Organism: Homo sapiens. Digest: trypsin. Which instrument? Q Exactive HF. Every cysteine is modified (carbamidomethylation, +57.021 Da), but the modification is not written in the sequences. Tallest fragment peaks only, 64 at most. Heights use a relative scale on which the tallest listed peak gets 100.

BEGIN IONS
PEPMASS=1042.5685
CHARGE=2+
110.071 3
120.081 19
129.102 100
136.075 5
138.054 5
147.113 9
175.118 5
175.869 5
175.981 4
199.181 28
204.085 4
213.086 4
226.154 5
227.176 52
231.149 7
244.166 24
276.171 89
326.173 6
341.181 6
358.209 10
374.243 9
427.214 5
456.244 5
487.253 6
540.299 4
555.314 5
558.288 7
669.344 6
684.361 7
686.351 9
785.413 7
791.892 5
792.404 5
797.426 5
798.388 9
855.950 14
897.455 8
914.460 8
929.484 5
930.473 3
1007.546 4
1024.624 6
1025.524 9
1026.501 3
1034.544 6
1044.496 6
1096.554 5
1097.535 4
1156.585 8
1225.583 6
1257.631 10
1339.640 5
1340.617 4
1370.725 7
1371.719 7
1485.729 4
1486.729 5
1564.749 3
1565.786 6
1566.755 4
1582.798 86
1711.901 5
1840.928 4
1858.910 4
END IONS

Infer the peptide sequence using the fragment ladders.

The 2+ precursor ion, m/z 1042.5685, has neutral mass 2083.122 Da.

Take water plus a proton (19.018) as the start and read the y series from the C-terminus:
y1 147.113: +128.095 = K
y2 244.166: +97.053 = P
y3 358.209: +114.043 = N
y4 487.253: +129.044 = E
y5 558.288: +71.035 = A
y6 686.351: +128.063 = Q
y7 785.413: +99.062 = V
y8 914.460: +129.047 = E
y10 1156.585: +242.125 = a gap (could be E + L/I, or K + N, in either order)
y11 1257.631: +101.046 = T
y12 1370.725: +113.094 = L/I
y14 1582.798: +212.073 = a gap (could be D + P, in either order)
Last y ion to whole peptide (MH+): 501.33 = a gap of unknown composition

b ions, from the N-terminus, starting at a proton (1.007):
b2 227.176: +226.169 = maybe L/I + L/I
b3 374.243: +147.067 = F

Joining the ladders at b 374.243 and y 1582.798: 128.10 = K

From these steps alone: <gap 226.169>FK<gap 212.073>LT<gap 242.125>EVQAENPK. Mass does not tell L from I, so L stands for either.

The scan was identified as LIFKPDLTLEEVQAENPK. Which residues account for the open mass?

LI weighs 226.168, for the gap of 226.169.
PD weighs 212.080, for the gap of 212.073.
LE weighs 242.127, for the gap of 242.125.
Its calculated mass is 2083.120 Da, and the precursor gives 2083.122.

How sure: 99%
Peak labels: imm(F) (120.081), y1-H2O (129.102), y1 (147.113), a2 (199.181), internal-PD (213.086), y2-H2O (226.154), b2 (227.176), y2 (244.166), internal-FK (276.171), internal-PDL (326.173), y3-NH3 (341.181), y3 (358.209), b3 (374.243), y4 (487.253), y5 (558.288), internal-PDLTLE (669.344), y6 (686.351), y7 (785.413), y15^2 (855.950), y8 (914.460), y16^2 (929.484), y10 (1156.585), y11 (1257.631), y12 (1370.725), y12 isotope (1371.719), y14-NH3 (1565.786), y14 (1582.798), y16-NH3 (1840.928)